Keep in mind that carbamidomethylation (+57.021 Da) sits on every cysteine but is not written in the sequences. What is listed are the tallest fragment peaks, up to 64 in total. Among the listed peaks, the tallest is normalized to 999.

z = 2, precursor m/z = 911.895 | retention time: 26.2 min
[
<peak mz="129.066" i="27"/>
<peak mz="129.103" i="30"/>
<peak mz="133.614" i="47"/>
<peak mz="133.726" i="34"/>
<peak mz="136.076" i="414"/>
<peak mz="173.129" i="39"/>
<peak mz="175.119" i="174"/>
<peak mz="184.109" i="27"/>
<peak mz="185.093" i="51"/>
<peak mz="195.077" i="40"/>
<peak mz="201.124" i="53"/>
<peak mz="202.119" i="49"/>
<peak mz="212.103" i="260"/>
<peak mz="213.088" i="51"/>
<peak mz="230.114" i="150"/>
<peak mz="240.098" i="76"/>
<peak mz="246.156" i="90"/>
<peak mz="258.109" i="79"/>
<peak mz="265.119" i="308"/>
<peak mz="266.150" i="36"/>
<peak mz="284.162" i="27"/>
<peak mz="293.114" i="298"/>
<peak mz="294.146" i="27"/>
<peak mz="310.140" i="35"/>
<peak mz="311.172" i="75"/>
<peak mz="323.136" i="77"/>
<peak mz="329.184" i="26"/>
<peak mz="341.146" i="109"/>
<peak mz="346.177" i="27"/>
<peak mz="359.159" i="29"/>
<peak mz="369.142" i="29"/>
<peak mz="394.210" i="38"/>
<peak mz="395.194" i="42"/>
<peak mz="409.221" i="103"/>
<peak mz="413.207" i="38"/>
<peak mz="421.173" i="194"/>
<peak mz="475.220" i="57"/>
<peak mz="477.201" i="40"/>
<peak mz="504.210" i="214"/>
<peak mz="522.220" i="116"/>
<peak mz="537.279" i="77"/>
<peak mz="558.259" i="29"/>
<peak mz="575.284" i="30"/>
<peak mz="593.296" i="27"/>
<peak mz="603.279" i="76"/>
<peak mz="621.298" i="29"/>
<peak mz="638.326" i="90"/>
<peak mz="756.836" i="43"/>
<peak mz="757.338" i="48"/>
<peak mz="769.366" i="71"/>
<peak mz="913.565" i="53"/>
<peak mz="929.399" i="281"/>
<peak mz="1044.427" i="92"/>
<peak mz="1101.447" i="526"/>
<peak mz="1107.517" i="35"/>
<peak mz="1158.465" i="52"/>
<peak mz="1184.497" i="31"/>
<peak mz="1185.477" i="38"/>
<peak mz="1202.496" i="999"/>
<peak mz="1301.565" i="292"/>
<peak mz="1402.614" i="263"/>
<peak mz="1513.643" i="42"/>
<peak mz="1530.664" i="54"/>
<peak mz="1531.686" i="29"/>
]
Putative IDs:
1. YEQTVTGDCMTQYAR (confidence 99%)
Mods: only the fixed ones | Chemical formula: C75H115N21O28S2 | Calculated monoisotopic mass: 1821.7662 Da | Share of listed intensity explained: 84% | Backbone bonds with an ion: 13 of 14
Peak annotations:
y10	1202.496
y9	1101.447
immonium Y	136.076
a2	265.119
b2	293.114
y11	1301.565
y7	929.399
y12	1402.614
internal QT-H2O	212.103
b4-H2O	504.210
b3	421.173
y1	175.119
internal QT	230.114
b4	522.220
internal EQT-H2O	341.146
y3	409.221
y8	1044.427
y2	246.156
y5	638.326
internal EQ	258.109
y4	537.279
b5-H2O	603.279
internal EQ-H2O	240.098
internal QTV-H2O	311.172
y6	769.366
y13	1530.664
internal TV	201.124
internal QT-CO	202.119
y13-H2O++ isotope	757.338
y13-H2O++	756.836
y13-NH3	1513.643
internal TV-CO	173.129
internal EQT	359.159
internal QTV	329.184

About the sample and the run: Protease used: trypsin. Data acquired on Q Exactive HF.